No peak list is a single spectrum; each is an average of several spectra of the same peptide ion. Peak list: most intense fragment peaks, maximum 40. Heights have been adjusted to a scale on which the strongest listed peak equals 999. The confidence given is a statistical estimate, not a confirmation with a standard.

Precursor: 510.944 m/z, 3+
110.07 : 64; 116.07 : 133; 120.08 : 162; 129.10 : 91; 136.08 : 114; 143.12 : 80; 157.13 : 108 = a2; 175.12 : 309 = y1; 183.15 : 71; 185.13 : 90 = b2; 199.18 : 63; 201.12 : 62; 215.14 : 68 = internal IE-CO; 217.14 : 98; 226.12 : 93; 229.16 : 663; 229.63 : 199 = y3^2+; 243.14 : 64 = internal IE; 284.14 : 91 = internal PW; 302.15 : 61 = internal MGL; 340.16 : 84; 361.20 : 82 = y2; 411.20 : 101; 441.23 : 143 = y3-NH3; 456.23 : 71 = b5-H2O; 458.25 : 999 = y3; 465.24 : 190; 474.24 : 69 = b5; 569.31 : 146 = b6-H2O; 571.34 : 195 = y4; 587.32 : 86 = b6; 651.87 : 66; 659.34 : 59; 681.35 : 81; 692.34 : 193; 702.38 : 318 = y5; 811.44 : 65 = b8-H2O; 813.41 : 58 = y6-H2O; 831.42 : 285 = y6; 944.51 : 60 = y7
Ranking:
* LATMGLIEMIPWR (99%)
Formula: C70H115N17O17S2 | Theoretical neutral mass: 1529.8098 Da | Intensity explained: 59% | Taxon: Escherichia coli | Stretches of unproven order: L1-A2, T3-G5

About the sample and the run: The sample originates from Escherichia coli. These are HCD spectra.